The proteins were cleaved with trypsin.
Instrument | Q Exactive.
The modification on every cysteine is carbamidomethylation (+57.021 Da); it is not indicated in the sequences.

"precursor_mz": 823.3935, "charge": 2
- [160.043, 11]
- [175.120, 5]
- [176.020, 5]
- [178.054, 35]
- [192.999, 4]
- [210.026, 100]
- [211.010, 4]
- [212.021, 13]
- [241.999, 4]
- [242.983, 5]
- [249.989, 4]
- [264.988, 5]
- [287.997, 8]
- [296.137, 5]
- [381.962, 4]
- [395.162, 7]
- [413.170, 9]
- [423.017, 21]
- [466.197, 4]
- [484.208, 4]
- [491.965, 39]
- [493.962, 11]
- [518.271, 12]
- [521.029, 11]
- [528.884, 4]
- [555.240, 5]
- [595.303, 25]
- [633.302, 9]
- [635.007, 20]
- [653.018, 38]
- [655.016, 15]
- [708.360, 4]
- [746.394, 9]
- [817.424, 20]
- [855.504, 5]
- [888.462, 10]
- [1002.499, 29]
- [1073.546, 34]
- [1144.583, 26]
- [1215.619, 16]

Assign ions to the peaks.
* 175.120 = y1 +R
* 518.271 = y5
* 633.302 = y6 +D
* 746.394 = y7 +L
* 817.424 = y8 +A
* 888.462 = y9 +A
* 1002.499 = y10 +N
* 1073.546 = y11 +A
* 1144.583 = y12 +A
* 1215.619 = y13 +A
* 413.170 = b4-H2O
* 484.208 = b5-H2O
* 555.240 = b6-H2O

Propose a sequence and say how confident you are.
EEATAAANAALDSQAGR (99%)